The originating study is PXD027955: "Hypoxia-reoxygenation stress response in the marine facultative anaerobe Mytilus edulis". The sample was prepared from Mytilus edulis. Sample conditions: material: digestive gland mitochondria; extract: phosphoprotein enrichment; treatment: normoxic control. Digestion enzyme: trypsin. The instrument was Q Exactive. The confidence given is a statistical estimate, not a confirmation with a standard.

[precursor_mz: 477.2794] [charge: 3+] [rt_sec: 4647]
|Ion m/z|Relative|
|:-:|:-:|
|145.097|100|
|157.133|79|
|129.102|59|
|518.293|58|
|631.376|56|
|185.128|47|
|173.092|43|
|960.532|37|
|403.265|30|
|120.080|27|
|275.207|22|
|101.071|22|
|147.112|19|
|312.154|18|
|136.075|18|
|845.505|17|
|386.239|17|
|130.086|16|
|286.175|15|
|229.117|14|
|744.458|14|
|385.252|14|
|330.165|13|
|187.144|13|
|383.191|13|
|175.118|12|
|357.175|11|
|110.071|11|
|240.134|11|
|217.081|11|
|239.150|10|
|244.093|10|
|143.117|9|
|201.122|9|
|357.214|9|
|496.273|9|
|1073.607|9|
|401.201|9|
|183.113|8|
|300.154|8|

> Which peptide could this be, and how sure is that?
TAIAIDTIIN(deam)QKK - 99%

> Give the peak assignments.
147.112 y1+, 275.207 y2+, 403.265 y3+, 518.293 y4+, 631.376 y5+, 744.458 y6+, 845.505 y7+, 960.532 y8+, 1073.607 y9+, 173.092 b2+, 286.175 b3+, 357.214 b4+, 129.102 y1-H2O+, 130.086 y1-NH3+, 385.252 y3-H2O+, 386.239 y3-NH3+, 145.097 a2+, 157.133 internal AI-CO, 185.128 internal AI, 201.122 internal ID-CO, 217.081 internal DT, 229.117 internal ID, 244.093 internal N(deam)Q, 300.154 internal AID, 312.154 internal IDT-H2O, 330.165 internal IDT, 357.175 internal IN(deam)Q, 401.201 internal AIDT, 101.071 imm(Q)

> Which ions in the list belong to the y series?
y1, y2, y3, y4, y5, y6, y7, y8 and y9.

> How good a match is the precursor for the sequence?
Calculated m/z 477.2802 implies an error of -1.7 ppm.

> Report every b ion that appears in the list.
b2, b3 and b4.

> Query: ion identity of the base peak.
For m/z 145.097, the assignment is a2+: the first 2 residues (TA), charge 1+, minus CO.